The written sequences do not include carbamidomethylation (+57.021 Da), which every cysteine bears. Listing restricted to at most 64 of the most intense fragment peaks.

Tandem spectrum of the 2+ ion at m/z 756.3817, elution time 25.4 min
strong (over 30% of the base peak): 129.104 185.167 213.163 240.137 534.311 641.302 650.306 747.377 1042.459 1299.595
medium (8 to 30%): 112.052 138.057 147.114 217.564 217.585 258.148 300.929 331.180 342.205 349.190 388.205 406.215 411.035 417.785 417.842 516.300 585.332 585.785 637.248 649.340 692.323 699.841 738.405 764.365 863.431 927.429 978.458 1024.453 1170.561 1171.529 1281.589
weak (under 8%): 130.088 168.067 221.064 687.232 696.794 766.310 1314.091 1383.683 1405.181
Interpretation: LVEKDYDDKGW[Oxidation]K
Chance of being right: 90%
Other contenders: none
Modified residues: oxidation on W11; Elemental formula: C68H102N16O23; Mass error: +12.2 ppm; Cleavages seen: 11 of 11; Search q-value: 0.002; Source protein: Extracellular electron transfer flavoprotein PplA (pplA, A0AAW9K6Z1); Location: 71-82; Precursor neutral mass: 1510.749 Da; Order not fixed by the main ion series: none
Fragment annotation: 147.114 -> y1; 349.190 -> y2; 406.215 -> y3; 534.311 -> y4; 649.340 -> y5; 764.365 -> y6; 927.429 -> y7; 1042.459 -> y8; 1170.561 -> y9; 585.785 -> y9++; 1299.595 -> y10; 650.306 -> y10++; 699.841 -> y11++; 213.163 -> b2; 342.205 -> b3; 585.332 -> b5; 863.431 -> b7; 978.458 -> b8; 129.104 -> y1-H2O; 130.088 -> y1-NH3; 331.180 -> y2-H2O; 388.205 -> y3-H2O; 516.300 -> y4-H2O; 1024.453 -> y8-H2O; 1281.589 -> y10-H2O; 641.302 -> y10-H2O++; 185.167 -> a2; 747.377 -> p-H2O++; 240.137 -> internal-EK-H2O; 258.148 -> internal-EK

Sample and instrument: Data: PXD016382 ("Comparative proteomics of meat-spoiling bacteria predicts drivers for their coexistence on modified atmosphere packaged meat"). Digestion was done with trypsin. How were the spectra acquired? On Q Exactive HF-X, using HCD.